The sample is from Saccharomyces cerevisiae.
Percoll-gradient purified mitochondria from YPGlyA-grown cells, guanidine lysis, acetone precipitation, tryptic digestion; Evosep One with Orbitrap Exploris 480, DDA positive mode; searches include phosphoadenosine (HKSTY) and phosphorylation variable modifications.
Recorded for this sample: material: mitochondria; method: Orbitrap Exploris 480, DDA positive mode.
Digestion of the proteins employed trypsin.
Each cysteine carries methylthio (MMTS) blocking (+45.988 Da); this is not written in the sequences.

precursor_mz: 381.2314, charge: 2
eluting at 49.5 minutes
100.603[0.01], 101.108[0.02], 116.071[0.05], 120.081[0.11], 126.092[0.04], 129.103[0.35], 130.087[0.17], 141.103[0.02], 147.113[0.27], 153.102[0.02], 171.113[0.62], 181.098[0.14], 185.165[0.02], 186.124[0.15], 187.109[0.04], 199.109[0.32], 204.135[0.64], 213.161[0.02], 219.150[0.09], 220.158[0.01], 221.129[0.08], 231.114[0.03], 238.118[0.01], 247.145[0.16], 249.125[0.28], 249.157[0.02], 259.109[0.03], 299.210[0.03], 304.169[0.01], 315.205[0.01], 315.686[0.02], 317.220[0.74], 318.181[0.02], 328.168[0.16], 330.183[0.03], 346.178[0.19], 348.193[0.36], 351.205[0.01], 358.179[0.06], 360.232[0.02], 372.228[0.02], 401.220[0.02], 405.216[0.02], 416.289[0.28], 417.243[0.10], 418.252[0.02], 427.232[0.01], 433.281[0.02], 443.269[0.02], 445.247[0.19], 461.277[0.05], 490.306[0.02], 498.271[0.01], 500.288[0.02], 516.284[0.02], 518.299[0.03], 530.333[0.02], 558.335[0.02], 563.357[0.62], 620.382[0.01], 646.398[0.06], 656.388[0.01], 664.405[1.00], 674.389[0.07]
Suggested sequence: VFTIPGK, probability 0.50; alternatively FVLTPGK, probability 0.40
Neutral mass: 760.448 Da
Annotation (first sequence):
101.11,immonium K
120.08,immonium F
129.10,y1-H2O
130.09,y1-NH3
147.11,y1
186.12,y2-H2O
187.11,y2-NH3
204.14,y2
219.15,a2
247.15,b2
249.16,y5-H2O++
330.18,b3-H2O
348.19,b3
372.23,precursor-H2O++
433.28,a4
443.27,b4-H2O
461.28,b4
530.33,a5
558.34,b5